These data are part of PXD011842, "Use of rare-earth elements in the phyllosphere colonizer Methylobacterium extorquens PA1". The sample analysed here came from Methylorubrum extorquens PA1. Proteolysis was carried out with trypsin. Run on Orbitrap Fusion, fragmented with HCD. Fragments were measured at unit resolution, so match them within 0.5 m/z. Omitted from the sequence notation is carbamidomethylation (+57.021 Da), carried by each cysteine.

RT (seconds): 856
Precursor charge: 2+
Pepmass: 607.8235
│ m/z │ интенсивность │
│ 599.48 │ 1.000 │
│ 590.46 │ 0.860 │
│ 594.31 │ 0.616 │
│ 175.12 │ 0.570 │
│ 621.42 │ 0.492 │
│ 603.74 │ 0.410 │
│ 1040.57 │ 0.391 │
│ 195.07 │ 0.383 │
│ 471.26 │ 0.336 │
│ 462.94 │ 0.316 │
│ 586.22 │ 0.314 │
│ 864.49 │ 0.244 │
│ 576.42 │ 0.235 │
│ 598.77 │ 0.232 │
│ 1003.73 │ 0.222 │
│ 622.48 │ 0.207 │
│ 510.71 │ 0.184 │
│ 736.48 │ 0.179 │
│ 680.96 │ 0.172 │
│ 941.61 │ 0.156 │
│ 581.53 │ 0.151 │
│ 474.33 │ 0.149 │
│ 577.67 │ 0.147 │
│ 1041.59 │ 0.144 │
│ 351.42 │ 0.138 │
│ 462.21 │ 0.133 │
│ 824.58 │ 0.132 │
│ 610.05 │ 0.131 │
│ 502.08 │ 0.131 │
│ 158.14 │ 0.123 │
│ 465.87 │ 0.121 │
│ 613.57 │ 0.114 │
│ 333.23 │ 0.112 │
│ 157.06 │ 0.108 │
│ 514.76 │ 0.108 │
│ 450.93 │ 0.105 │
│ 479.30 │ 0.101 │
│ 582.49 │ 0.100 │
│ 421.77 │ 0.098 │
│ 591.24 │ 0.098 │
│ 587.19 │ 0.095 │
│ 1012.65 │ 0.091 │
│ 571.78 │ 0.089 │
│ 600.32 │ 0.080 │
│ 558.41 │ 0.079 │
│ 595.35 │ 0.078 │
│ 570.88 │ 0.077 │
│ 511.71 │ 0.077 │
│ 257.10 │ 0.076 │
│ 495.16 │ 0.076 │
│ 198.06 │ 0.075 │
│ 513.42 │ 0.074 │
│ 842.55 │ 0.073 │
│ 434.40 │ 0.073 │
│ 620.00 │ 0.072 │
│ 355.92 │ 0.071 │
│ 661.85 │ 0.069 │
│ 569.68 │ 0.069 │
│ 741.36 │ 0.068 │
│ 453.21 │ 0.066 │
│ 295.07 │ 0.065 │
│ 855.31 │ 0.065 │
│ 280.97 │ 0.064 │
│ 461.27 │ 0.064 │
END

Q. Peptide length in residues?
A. Residues: 10.

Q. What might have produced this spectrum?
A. GHRQDFTVVR
Certainty: high

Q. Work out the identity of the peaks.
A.
mz,ion
157.06,y1-H2O
158.14,y1-NH3
175.12,y1
195.07,b2
257.10,y2-NH3
333.23,b3-H2O
421.77,b7(2+)
461.27,b4-H2O
462.21,b4-NH3
471.26,b8(2+)
474.33,y4
479.30,b4
594.31,b5
595.35,b5 iso1
598.77,prec-H2O(2+)
621.42,y5
622.48,y5 iso1
736.48,y6
741.36,b6
842.55,b7
864.49,y7
941.61,b8
1040.57,b9
1041.59,b9 iso1

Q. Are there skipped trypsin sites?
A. 1, after R3.

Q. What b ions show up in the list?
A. b2, b4, b5, b6, b7, b8 and b9.

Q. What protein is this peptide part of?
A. Large ribosomal subunit protein bL21 (rplU, A9VYM8), residues 88 to 97.